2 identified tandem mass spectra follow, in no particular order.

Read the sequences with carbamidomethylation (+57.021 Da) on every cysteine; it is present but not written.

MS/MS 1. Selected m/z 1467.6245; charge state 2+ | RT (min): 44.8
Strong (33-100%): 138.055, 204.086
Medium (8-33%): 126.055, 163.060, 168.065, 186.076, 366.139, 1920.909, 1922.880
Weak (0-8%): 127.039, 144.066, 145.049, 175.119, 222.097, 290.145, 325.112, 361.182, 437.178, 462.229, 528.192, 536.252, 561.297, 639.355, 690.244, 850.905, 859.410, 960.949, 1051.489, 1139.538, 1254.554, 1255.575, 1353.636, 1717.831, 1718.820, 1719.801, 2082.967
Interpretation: FGLSYVDFNN(+1216.42)VTADR
Certainty: 90%
Bond coverage: 5 of 14
Explained peaks:
- 204.086: HexNAc
- 138.055: HexNAc fragment
- 168.065: HexNAc-2H2O
- 186.076: HexNAc-H2O
- 1920.909: Y1
- 366.139: HexHexNAc
- 462.229: y(4)
- 528.192: Hex2HexNAc
- 960.949: Y1++
- 175.119: y(1)
- 361.182: y(3)
- 859.410: Y0++
- 290.145: y(2)
- 144.066: HexNAc fragment
- 561.297: y(5)

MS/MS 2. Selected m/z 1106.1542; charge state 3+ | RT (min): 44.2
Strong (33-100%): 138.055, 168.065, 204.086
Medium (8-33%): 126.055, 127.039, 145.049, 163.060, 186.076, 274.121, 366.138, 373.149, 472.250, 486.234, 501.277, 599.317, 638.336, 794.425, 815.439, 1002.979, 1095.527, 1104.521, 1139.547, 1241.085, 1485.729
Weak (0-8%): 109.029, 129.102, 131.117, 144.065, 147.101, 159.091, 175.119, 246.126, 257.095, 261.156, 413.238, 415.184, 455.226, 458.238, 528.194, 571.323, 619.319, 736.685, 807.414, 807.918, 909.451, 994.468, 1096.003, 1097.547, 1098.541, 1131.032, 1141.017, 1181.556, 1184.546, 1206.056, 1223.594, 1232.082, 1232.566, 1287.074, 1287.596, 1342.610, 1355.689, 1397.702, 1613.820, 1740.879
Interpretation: ICPNTSSYLFWDGVHPTQR, glycosylated (about 1038 Da of glycan, composition uncertain)
Certainty: 90%
Explained peaks:
- 204.086: HexNAc
- 138.055: HexNAc fragment
- 168.065: HexNAc-2H2O
- 1241.085: Y1++
- 501.277: y(4)
- 186.076: HexNAc-H2O
- 794.425: y(7)
- 274.121: b(2)
- 638.336: y(5)
- 366.138: HexHexNAc
- 1095.527: y(9)
- 1002.979: y(17)++
- 909.451: y(8)
- 144.065: HexNAc fragment
- 994.468: y(17)-NH3++
- 175.119: y(1)
- 528.194: Hex2HexNAc
- 1342.610: Y2++
- 246.126: a(2)
- 455.226: y(8)++
- 1355.689: y(11)
- 159.091: imm. W

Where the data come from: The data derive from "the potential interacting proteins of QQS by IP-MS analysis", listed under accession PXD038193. The sample originates from Arabidopsis thaliana. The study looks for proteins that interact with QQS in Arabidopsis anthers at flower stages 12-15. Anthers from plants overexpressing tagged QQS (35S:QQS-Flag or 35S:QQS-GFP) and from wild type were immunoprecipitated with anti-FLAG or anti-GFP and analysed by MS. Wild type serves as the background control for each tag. Sample conditions: material: anthers; time: flower stage 12-15; genotype: QQS overexpression (35S:QQS-GFP); extract: anti-GFP immunoprecipitation. Protein digestion was performed with trypsin. For these measurements the instrument was LTQ and fragmentation was done by HCD.